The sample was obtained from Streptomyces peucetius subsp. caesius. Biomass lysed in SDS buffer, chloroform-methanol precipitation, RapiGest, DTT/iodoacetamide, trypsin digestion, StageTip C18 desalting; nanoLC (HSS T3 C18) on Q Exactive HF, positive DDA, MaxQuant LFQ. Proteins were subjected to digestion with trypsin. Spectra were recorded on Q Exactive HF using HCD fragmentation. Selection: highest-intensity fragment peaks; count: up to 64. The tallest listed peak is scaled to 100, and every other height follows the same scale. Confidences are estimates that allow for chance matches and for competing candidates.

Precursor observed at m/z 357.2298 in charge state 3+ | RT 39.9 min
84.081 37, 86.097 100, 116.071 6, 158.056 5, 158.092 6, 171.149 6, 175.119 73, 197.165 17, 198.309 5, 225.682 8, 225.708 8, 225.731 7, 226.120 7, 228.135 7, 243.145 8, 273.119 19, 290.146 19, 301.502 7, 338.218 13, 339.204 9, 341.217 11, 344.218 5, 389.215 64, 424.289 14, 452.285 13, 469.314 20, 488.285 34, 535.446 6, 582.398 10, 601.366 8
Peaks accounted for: y1+ 175.119; y2+ 290.146; y3+ 389.215; y4+ 488.285; y5+ 601.366; b2+ 243.145; b4+ 469.314; b5+ 582.398; y1-NH3+ 158.092; y2-NH3+ 273.119; b2-NH3+ 226.120; b3-H2O+ 338.218; b3-NH3+ 339.204; b4-NH3+ 452.285; internal-NL 228.135; internal-NLL 341.217; imm K-NH3 84.081; imm L/I 86.097
Possible peptides: {"KNLLLVVDR": 0.99}
Modified residues: none; Molecular formula: C48H88N14O13; Precursor mass error: +1.9 ppm; Share of listed intensity explained: 83%; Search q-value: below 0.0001; From protein: Large ribosomal subunit protein uL4 (rplD, A0ABY6IA68); Location: 150-158; Species: Streptomyces peucetius